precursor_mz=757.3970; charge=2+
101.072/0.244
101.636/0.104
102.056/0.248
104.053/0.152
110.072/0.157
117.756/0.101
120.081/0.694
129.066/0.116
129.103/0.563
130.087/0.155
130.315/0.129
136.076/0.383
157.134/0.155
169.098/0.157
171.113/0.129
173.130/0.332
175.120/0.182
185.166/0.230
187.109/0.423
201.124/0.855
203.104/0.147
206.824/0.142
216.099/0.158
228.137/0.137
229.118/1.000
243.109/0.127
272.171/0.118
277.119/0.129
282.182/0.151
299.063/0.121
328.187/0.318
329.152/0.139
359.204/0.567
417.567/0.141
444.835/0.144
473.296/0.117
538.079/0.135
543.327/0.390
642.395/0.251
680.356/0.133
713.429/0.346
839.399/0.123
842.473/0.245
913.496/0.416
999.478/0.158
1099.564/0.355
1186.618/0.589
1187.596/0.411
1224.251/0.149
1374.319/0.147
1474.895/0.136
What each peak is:
102.056: imm(E)
169.098: int(VS-H2O)
171.113: int(AV)
175.120: y1
187.109: int(VS)
201.124: a2
229.118: b2
272.171: y2
328.187: b3
359.204: y3
543.327: y5
642.395: y6
713.429: y7
842.473: y8
913.496: y9
1099.564: y11
1186.618: y12
Best hit: DLVSGEAEAVAISPR (confident, 99%)
Modifications: none
Theoretical neutral mass: 1512.7784 Da
Explained intensity: 50%
Bond coverage: 11 of 14
Precursor neutral mass: 1512.779 Da

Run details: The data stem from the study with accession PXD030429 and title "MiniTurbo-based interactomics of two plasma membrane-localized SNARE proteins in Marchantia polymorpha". The sample was sourced from Marchantia polymorpha. The digest was prepared with trypsin. Spectra were acquired by HCD fragmentation; the instrument was Q Exactive.